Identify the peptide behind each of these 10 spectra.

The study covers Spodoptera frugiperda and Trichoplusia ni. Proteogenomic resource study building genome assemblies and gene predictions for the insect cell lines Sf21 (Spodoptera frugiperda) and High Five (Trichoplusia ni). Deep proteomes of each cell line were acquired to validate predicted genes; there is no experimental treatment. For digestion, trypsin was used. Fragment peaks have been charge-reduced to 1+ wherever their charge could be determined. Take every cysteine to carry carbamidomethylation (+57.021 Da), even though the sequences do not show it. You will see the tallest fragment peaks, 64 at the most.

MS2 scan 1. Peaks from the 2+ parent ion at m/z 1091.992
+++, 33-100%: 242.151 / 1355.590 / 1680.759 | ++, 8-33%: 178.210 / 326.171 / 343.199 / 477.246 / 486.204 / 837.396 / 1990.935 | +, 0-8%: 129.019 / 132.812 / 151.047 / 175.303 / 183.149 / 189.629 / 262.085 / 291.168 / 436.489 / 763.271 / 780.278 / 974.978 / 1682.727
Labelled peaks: y3 +SGK at 291.17 | y4 +W at 477.25 | y7 +TCV at 837.40 | y11 at 1355.59 | y14 +PLD at 1680.76 | b2 +IQ at 242.15 | b3 +T at 343.20 | b3-NH3 at 326.17 | b4-NH3 at 486.20 | internal TC at 262.09
Call: IQTCPLDPEYETCVWSGK
Chance of being right: 90%
Also possible: nothing close
PTMs: only the fixed ones
Cleavages seen: 7 of 17

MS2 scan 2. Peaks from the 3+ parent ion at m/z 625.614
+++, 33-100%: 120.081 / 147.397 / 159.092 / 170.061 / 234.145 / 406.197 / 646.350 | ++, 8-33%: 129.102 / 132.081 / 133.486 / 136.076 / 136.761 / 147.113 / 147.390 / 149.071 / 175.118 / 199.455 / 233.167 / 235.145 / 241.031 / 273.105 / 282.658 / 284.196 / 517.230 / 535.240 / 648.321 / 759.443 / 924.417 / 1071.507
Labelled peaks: y1 +K at 147.11 | y2 +S at 234.15 | y4 +GD at 406.20 | y5 +E at 535.24 | y6 +L at 648.32 | y8 +EF at 924.42 | y9 +F at 1071.51 | y1-H2O at 129.10 | y5-H2O at 517.23 | imm F at 120.08 | imm W at 159.09
Call: WMEDNKFEFLEGDSK
Chance of being right: 99%
Also possible: nothing close
PTMs: none
Cleavages seen: 7 of 14

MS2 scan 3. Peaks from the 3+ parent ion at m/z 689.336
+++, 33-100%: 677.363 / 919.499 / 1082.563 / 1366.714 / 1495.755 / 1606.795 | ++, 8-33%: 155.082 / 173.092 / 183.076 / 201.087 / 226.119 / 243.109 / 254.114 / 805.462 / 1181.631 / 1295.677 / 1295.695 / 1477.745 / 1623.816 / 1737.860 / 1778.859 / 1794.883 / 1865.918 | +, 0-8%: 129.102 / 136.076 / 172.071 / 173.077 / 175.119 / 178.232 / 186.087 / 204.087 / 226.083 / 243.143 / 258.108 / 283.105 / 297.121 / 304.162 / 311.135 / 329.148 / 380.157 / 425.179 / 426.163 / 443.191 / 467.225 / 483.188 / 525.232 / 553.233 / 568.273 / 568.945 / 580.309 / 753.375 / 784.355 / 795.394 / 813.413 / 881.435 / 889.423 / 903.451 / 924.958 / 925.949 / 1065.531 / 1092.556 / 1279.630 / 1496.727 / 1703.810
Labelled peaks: y1 +R at 175.12 | y2 +E at 304.16 | y3 +Y at 467.23 | y4 +I at 580.31 | y5 +P at 677.36 | y6 +K at 805.46 | y7 +N at 919.50 | y8 +Y at 1082.56 | y9 +V at 1181.63 | y10 +N at 1295.68 | y11 +A at 1366.71 | y12 +E at 1495.76 | y13 +Q at 1623.82 | y14 +N at 1737.86 | y15 +G at 1794.88 | y16 +A at 1865.92 | b2 +EA at 201.09 | b4 +AG at 329.15 | b5 +N at 443.19 | y8-NH3 at 1065.53 | y12-H2O at 1477.75 | y13-NH3 at 1606.80 | y15-NH3²⁺ at 889.42 | b2-H2O at 183.08 | b3-H2O at 254.11 | b4-H2O at 311.14 | b5-H2O at 425.18 | b5-NH3 at 426.16 | b6-H2O at 553.23 | a2 at 173.09 | internal GN at 172.07 | internal AN at 186.09 | internal NQ at 243.11 | internal NK at 243.14 | internal QE at 258.11 | imm Y at 136.08 | internal GN M+1 at 173.08
Call: EAAGNQEANVYNKPIYER
Chance of being right: 99%
Also possible: nothing close
PTMs: none
Cleavages seen: 16 of 17

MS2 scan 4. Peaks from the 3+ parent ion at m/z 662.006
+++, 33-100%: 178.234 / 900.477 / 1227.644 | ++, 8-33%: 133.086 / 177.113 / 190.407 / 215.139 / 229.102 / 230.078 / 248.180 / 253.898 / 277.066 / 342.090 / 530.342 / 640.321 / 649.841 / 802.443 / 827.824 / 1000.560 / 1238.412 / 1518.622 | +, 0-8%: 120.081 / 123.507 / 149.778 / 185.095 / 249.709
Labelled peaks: y6 at 640.32 | y8 +FL at 900.48 | y11 +PMV at 1227.64 | y12²⁺ +A at 649.84 | b2 +DN at 230.08 | b3-NH3 at 342.09 | internal TL at 215.14 | internal PM at 229.10 | imm F at 120.08
Call: DNETLLAPMVFLAMHGPK
Chance of being right: 90%
Also possible: nothing close
PTMs: none
Cleavages seen: 5 of 17

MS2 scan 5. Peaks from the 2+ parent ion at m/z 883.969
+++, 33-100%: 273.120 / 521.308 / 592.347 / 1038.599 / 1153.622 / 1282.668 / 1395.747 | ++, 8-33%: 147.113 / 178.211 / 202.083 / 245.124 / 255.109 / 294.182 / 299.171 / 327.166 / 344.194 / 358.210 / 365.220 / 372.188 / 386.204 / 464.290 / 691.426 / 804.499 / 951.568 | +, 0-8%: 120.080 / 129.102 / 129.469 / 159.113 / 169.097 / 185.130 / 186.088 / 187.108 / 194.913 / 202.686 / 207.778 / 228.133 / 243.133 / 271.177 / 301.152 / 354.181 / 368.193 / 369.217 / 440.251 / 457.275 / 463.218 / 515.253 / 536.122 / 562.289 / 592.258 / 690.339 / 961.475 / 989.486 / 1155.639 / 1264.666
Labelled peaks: y1 +K at 147.11 | y2 +F at 294.18 | y3 +A at 365.22 | y4 +V at 464.29 | y5 +G at 521.31 | y6 +A at 592.35 | y8 +LV at 804.50 | y9 +F at 951.57 | y10 +S at 1038.60 | y11 +D at 1153.62 | y12 +E at 1282.67 | y13 +L at 1395.75 | b2 +VS at 187.11 | b4 +GG at 301.15 | b5 +A at 372.19 | y1-H2O at 129.10 | y12-H2O at 1264.67 | b2-H2O at 169.10 | b5-H2O at 354.18 | a2 at 159.11 | a5 at 344.19 | internal AL at 185.13 | internal GGA at 186.09 | internal SGG at 202.08 | internal VAG at 228.13 | internal LE at 243.13 | internal SGGA at 273.12 | internal GGAL at 299.17 | internal DSFL at 463.22 | imm F at 120.08
Call: VSGGALEDSFLVAGVAFK
Chance of being right: 99%
Also possible: nothing close
PTMs: none
Cleavages seen: 14 of 17

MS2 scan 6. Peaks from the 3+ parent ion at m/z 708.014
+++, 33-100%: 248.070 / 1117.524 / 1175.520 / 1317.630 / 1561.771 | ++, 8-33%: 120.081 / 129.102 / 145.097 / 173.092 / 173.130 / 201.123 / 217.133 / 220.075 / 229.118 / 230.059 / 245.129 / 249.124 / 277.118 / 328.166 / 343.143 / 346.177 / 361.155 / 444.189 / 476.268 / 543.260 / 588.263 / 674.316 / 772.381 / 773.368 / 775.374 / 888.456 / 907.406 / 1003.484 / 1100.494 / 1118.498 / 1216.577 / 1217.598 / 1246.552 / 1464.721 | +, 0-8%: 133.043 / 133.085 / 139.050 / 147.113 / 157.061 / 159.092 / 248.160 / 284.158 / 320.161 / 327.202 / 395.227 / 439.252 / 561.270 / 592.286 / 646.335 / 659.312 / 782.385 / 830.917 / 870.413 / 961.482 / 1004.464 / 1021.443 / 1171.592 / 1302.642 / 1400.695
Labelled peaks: y1 +K at 147.11 | y2 +T at 248.16 | y3 +F at 395.23 | y5 +NH at 646.34 | y6 +E at 775.37 | y7 +I at 888.46 | y8 +D at 1003.48 | y9 +N at 1117.52 | y10 +V at 1216.58 | y11 +T at 1317.63 | y12 +F at 1464.72 | y13 +P at 1561.77 | y14²⁺ +V at 830.92 | b2 +CS at 248.07 | b3 +I at 361.16 | b5 +TV at 561.27 | y1-H2O at 129.10 | y9-NH3 at 1100.49 | y13-H2O²⁺ at 772.38 | b2-H2O at 230.06 | b3-H2O at 343.14 | b4-H2O at 444.19 | b5-H2O at 543.26 | a1 at 133.04 | a2 at 220.08 | internal SI-CO at 173.13 | internal SI at 201.12 | internal PF-CO at 217.13 | internal DI at 229.12 | internal PF at 245.13 | internal FT at 249.12 | internal PFT-H2O at 328.17 | internal PFT at 346.18 | internal PFTVND at 674.32 | imm F at 120.08
Call: CSITVPFTVNDIENHFTK
Chance of being right: 99%
Also possible: nothing close
PTMs: only the fixed ones
Cleavages seen: 15 of 17

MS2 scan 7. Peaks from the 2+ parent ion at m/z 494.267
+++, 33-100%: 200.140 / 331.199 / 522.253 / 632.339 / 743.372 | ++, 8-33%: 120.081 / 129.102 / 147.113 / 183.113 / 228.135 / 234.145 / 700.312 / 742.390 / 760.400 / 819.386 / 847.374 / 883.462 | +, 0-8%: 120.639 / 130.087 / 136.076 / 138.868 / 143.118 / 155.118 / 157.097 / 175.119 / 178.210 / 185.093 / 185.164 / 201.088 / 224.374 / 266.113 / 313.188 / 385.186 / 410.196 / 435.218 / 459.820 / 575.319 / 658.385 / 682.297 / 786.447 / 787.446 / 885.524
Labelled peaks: y1 +K at 147.11 | y2 +S at 234.15 | y3 +P at 331.20 | y5 +PF at 575.32 | y6 +G at 632.34 | y7 +Q at 760.40 | b2 +NI at 228.14 | y1-H2O at 129.10 | y1-NH3 at 130.09 | y3-H2O at 313.19 | y7-H2O at 742.39 | y7-NH3 at 743.37 | a2 at 200.14 | internal PS-CO at 157.10 | internal PS at 185.09 | imm F at 120.08
Call: NIQGPFPSK
Chance of being right: 99%
Also possible: nothing close
PTMs: none
Cleavages seen: 6 of 8

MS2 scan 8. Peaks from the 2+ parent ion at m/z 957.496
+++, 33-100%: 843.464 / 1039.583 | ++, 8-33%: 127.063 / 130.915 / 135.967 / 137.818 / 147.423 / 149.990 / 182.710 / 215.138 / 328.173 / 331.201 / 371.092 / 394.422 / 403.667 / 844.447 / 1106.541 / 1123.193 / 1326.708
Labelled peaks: y3 +PSK at 331.20 | y8 at 843.46 | y10 +PV at 1039.58 | y13 +TGE at 1326.71 | b2 +IT at 215.14 | b3-H2O at 328.17
Call: ITMLETGEPVPTINSPSK
Chance of being right: 90%
Also possible: nothing close
PTMs: none
Cleavages seen: 5 of 17

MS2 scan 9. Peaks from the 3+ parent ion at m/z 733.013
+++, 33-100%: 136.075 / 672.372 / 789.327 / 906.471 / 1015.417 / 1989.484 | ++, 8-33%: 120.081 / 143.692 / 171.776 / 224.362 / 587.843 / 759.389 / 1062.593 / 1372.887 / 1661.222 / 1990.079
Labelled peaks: y7 at 672.37 | y8 +S at 759.39 | y9 +F at 906.47 | b6 at 789.33 | b8 +PE at 1015.42 | imm F at 120.08 | imm Y at 136.08
Call: IHYEMDPEYLFSPVSGQGK
Chance of being right: 90%
Also possible: nothing close
PTMs: none
Cleavages seen: 5 of 18

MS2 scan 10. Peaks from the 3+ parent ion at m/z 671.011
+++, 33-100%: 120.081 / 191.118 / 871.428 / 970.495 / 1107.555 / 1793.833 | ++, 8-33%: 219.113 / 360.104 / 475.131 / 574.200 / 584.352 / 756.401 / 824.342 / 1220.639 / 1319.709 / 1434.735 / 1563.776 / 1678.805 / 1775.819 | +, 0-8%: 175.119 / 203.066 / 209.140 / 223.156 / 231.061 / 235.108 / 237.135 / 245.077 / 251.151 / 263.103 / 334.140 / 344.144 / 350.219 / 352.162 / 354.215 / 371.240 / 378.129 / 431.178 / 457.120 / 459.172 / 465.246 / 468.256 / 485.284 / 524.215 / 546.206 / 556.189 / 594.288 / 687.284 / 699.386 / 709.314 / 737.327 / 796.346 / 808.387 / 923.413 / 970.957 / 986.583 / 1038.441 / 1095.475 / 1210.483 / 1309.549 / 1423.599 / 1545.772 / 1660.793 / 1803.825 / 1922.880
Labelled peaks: b2 +HI at 251.15 | b5 +DDI at 594.29 | b6 +D at 709.31 | b7 +S at 796.35 | a2 at 223.16
Call: HIDDIDSQTGATPLMVAVK
Chance of being right: 90%
Also possible: nothing close
PTMs: none
Cleavages seen: 4 of 18